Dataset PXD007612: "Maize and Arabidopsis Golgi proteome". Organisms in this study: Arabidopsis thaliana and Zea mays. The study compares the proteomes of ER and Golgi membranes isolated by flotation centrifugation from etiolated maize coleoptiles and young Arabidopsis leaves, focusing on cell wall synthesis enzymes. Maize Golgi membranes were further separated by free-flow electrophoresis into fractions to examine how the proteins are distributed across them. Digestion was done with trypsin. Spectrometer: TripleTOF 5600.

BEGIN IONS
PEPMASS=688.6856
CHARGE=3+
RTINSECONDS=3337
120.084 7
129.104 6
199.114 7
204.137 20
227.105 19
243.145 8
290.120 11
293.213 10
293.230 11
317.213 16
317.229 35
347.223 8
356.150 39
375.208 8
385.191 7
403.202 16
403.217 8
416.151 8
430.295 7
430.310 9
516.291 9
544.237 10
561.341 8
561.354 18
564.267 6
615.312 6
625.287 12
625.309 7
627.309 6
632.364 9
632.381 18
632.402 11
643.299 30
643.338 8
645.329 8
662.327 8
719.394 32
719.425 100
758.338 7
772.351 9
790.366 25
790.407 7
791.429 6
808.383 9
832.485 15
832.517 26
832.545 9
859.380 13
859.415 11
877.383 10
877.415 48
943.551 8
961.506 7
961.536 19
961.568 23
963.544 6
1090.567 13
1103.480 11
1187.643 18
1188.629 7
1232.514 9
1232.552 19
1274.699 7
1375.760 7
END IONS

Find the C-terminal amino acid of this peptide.
Lysine, symbol K.

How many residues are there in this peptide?
A total of 19 residues.

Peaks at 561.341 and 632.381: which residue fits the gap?
Between the peaks lies a gap of 71.040, matching alanine (A), for which the residue mass is 71.037.

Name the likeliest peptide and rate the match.
DGENKVFSPEEISAMILGK
Conf.: almost certain, 99%

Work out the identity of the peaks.
y(2)+ (204.137) | y(3)+ (317.213) | y(4)+ (430.295) | y(5)+ (561.341) | y(6)+ (632.381) | y(7)+ (719.425) | y(8)+ (832.485) | y(9)+ (961.536) | y(10)+ (1090.567) | y(11)+ (1187.643) | y(12)+ (1274.699) | b(4)+ (416.151) | b(5)+ (544.237) | b(6)+ (643.299) | b(7)+ (790.366) | b(8)+ (877.415) | b(10)+ (1103.480) | b(11)+ (1232.552) | y(1)-H2O+ (129.104) | y(9)-H2O+ (943.551) | b(6)-H2O+ (625.287) | b(7)-H2O+ (772.351) | b(8)-H2O+ (859.380) | a(6)+ (615.312) | internal-PE (227.105) | internal-NK (243.145) | internal-SAM (290.120) | internal-PEE (356.150) | internal-ISAM (403.202) | F immonium (120.084) | y(11)+ M+1 (1188.629)

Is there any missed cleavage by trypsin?
1, C-terminal to K5.